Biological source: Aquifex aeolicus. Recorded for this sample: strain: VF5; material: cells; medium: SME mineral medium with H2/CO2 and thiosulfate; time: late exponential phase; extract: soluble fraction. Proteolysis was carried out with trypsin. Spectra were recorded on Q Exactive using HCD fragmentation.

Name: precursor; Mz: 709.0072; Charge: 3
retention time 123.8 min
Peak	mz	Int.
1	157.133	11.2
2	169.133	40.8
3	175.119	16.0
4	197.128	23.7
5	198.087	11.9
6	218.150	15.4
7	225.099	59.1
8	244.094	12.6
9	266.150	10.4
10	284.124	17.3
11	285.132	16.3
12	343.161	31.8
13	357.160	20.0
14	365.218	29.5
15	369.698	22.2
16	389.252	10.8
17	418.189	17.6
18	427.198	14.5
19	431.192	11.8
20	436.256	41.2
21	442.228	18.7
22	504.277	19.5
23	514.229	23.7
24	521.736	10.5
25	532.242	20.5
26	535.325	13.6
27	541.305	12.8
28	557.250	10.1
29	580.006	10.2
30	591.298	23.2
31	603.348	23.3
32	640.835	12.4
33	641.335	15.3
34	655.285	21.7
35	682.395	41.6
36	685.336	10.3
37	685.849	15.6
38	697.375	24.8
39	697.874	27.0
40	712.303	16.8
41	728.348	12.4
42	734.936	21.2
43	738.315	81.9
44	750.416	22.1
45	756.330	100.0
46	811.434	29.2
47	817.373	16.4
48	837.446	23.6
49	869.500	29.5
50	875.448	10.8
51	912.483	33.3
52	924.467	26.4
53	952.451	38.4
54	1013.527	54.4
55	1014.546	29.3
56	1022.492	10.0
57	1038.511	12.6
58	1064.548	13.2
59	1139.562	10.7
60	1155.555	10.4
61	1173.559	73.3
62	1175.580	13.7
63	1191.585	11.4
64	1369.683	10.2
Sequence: SHPADFTPVC(cam)TTEFVAFAK [0.99]
Modifications: carbamidomethylation on C10
Molecular formula: C97H141N23O29S
Theoretical neutral mass: 2123.9986 Da
Precursor error: +0.5 ppm
Cleavages seen: 13 of 18
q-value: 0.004
Source protein: Peroxiredoxin (aq_858, O67024)
Residues: 40-58
Taxon: Aquifex aeolicus
Measured neutral mass: 2124.000 Da
Peptide ends: one end was not made by the enzyme
Interpreted peaks: {"internal-PV-CO": 169.133, "internal-PV": 197.128, "y2+": 218.150, "b2+": 225.099, "internal-PAD": 284.124, "internal-PVC(cam)": 357.160, "y3+": 365.218, "b8-H2O++": 418.189, "b8++": 427.198, "internal-PADF": 431.192, "y4+": 436.256, "internal-PADFT": 532.242, "y5+": 535.325, "b6+": 655.285, "y6+": 682.395, "y12++": 685.336, "b7-H2O+": 738.315, "b7+": 756.330, "y7+": 811.434, "y8+": 912.483, "b9+": 952.451, "y9+": 1013.527, "y10-H2O+": 1155.555, "y10+": 1173.559, "y12+": 1369.683}